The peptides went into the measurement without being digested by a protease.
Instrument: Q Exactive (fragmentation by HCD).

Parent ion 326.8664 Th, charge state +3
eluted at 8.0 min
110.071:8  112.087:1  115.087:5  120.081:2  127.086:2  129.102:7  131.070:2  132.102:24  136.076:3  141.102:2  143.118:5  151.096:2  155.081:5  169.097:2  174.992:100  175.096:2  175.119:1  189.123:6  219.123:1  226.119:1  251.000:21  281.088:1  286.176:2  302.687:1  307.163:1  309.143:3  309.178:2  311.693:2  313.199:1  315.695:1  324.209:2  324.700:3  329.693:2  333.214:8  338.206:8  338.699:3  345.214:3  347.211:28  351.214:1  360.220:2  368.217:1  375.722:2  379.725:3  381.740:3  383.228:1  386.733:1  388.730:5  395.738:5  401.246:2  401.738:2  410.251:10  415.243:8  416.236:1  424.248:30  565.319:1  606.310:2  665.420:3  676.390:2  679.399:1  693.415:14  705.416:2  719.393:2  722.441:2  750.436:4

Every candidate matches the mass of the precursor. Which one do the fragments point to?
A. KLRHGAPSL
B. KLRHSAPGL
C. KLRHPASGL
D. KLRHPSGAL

B, peptide KLRHSAPGL.

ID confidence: 99%
Peaks accounted for:
424.248: b8++
347.211: b6++
132.102: y1
693.415: b6
338.206: b6-H2O++
415.243: b8-H2O++
110.071: H immonium
189.123: y2
395.738: b7++
338.699: b6-NH3++
665.420: a6
676.390: b6-NH3
311.693: b5++
719.393: y7-H2O
286.176: y3
386.733: b7-H2O++
112.087: R-NH3 immonium
302.687: b5-H2O++
226.119: internal-APG